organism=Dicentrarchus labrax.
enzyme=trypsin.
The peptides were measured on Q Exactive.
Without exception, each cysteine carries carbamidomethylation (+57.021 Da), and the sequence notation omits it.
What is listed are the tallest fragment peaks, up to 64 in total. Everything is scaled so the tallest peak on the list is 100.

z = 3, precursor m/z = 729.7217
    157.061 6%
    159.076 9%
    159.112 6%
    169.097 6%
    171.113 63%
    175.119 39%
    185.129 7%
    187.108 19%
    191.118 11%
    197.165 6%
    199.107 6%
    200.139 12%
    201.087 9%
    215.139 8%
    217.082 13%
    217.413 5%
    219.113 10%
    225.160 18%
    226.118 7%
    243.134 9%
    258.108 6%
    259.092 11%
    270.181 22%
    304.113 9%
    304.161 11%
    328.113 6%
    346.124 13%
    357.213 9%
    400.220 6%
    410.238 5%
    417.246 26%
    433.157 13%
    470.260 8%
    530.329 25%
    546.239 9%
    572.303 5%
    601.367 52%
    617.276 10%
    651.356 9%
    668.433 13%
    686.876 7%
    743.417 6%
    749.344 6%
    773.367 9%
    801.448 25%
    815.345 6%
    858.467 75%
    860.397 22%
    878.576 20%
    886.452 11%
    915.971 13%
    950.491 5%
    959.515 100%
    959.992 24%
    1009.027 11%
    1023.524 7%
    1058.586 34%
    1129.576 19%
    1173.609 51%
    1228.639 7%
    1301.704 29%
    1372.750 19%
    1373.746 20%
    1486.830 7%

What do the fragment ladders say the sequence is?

The precursor m/z of 729.7217 at charge 3+ translates to a neutral mass of 2186.143 Da.

For the y series, read from the C-terminus and start from water plus a proton (19.018):
y1 175.119: +156.101 = R
y2 304.161: +129.042 = E
y3 417.246: +113.085 = L/I
y4 530.329: +113.083 = L/I
y5 601.367: +71.038 = A
y7 801.448: +200.081 = a gap that could be A + E
y8 858.467: +57.019 = G
y9 959.515: +101.048 = T
y10 1058.586: +99.071 = V
y11 1173.609: +115.023 = D
y12 1301.704: +128.095 = K
y13 1372.750: +71.046 = A
Step from the final y ion to the whole peptide (MH+): 814.40 = a gap of unknown composition

b series | from N-terminus | start H+ (1.007):
b2 171.113: +170.106 = a gap that could be A + V, or G + L/I
b3 270.181: +99.068 = V
b4 357.213: +87.032 = S
b(n) 886.452: +529.239 = a gap of unknown composition
b(n) 1129.576: +243.124 = a gap that could be D + K, or R + S
b(n) 1228.639: +99.063 = V

From b 357.213, y 1372.750 and the neutral mass: 458.19 = a gap of unknown composition

So far the sequence reads {170.106}VS{458.19}AKDVTG{200.081}ALLER, with masses in place of the unread parts. Mass does not tell L from I, so L stands for either.

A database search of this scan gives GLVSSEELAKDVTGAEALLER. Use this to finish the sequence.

170.106 = GL (calculated 170.106)
458.19 = SEEL (calculated 458.201)
200.081 = AE (calculated 200.080)
The peptide's calculated mass is 2186.143 Da.

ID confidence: secure
Fragment assignments: 175.119 y1 | 304.161 y2 | 417.246 y3 | 530.329 y4 | 601.367 y5 | 801.448 y7 | 858.467 y8 | 959.515 y9 | 1058.586 y10 | 1173.609 y11 | 1301.704 y12 | 651.356 y12++ | 1372.750 y13 | 686.876 y13++ | 743.417 y14++ | 915.971 y17++ | 1009.027 y19++ | 171.113 b2 | 270.181 b3 | 357.213 b4 | 886.452 b9 | 1129.576 b11 | 1228.639 b12 | 400.220 y3-NH3 | 950.491 y18-H2O++ | 159.076 int TG | 159.112 int VS-CO | 169.097 int VS-H2O | 185.129 int LA | 187.108 int VS | 200.139 int AK | 201.087 int AE | 215.139 int EL-CO | 217.082 int SE | 243.134 int EL | 258.108 int GAE | 259.092 int EE | 304.113 int SSE | 328.113 int SEE-H2O | 346.124 int SEE | 433.157 int SSEE | 1373.746 y13 isotope